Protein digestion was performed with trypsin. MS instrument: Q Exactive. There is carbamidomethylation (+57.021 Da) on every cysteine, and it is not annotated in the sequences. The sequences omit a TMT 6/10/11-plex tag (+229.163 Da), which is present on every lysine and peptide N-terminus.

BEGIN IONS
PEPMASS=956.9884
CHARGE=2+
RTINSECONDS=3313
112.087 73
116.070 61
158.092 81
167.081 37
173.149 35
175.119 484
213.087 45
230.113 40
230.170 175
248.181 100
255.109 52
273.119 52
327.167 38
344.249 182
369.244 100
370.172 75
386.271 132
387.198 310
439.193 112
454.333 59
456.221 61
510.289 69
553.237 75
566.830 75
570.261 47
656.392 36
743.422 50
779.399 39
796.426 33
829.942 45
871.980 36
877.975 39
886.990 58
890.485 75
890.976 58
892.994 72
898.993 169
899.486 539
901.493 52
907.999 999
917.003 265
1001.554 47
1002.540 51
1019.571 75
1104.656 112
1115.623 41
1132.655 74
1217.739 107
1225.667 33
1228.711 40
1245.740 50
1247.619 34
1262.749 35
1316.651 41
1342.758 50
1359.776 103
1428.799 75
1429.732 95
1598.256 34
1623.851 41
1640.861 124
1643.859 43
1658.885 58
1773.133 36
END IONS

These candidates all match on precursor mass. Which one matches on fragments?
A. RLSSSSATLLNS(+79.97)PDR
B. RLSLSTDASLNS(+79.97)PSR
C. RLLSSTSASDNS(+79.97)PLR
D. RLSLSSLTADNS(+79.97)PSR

Option A, RLSSSSATLLNS(+79.97)PDR. b and y ions matched in the spectrum: 9 for A, 2 for B, 4 for C and 2 for D.

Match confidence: 0.99
Peak assignments:
112.087 → R-NH3 immonium
158.092 → y1-NH3
175.119 → y1
213.087 → internal-PD
230.170 → cleaved tag
273.119 → y2-NH3
370.172 → y3-NH3
386.271 → b1
387.198 → y3
439.193 → y7-NH3++
456.221 → y4-H3PO4
510.289 → b8++
566.830 → b9++
570.261 → y5-H3PO4
656.392 → b4-NH3
743.422 → b5-NH3
796.426 → y7-H3PO4
901.493 → b7-NH3
907.999 → p-H3PO4++
1001.554 → b8-H2O
1002.540 → b8-NH3
1019.571 → b8
1104.656 → a9
1115.623 → b9-NH3
1132.655 → b9
1217.739 → a10
1228.711 → b10-NH3
1245.740 → b10
1316.651 → y13-H3PO4
1342.758 → b11-NH3
1359.776 → b11
1428.799 → b12-H3PO4
1429.732 → y14-H3PO4